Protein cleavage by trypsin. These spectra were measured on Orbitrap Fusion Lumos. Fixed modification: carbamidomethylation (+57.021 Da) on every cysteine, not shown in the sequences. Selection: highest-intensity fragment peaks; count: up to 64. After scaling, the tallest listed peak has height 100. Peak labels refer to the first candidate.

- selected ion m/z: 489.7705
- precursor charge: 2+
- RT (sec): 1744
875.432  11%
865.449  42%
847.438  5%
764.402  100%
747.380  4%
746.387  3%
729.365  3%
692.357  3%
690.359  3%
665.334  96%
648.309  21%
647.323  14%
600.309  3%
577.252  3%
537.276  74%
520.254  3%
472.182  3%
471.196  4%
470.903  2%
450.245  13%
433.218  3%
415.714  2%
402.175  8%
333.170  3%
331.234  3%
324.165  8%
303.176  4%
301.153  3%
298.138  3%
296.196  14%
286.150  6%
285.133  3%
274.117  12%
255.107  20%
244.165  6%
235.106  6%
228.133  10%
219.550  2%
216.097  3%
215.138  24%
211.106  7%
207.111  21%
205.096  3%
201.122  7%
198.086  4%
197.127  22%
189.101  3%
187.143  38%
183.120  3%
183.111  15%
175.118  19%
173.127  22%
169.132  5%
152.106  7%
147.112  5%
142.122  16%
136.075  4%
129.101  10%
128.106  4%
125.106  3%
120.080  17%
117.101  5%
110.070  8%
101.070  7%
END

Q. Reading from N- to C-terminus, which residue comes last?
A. Arginine [R].

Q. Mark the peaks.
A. [(764.402, "y6"), (665.334, "y5"), (537.276, "y4"), (865.449, "y7"), (187.143, "a2"), (215.138, "b2"), (173.127, "int(TV-CO)"), (197.127, "b2-H2O"), (648.309, "y5-NH3"), (207.111, "int(SF-CO)"), (175.118, "y1"), (120.080, "imm. F"), (183.111, "int(TV-H2O)"), (647.323, "y5-H2O"), (296.196, "b3-H2O"), (450.245, "y3"), (228.133, "int(VQ)"), (324.165, "y5-H2O++"), (201.122, "int(TV)"), (101.070, "imm. Q"), (286.150, "y2-NH3"), (235.106, "int(SF)"), (847.438, "y7-H2O"), (747.380, "y6-NH3"), (303.176, "y2"), (198.086, "int(QS-H2O)"), (746.387, "y6-H2O"), (333.170, "y5++"), (216.097, "int(QS)"), (433.218, "y3-NH3"), (520.254, "y4-NH3")]

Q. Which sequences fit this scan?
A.
1. LTVQSFQR (prob. 99%)

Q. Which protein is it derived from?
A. histidine kinase (Fjoh_0937, A5FLF8), residues 275 to 282.

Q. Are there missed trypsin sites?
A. The peptide contains none.

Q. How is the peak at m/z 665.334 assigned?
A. m/z 665.334 is labelled y5, which refers to the last 5 residues (QSFQR), charge 1+.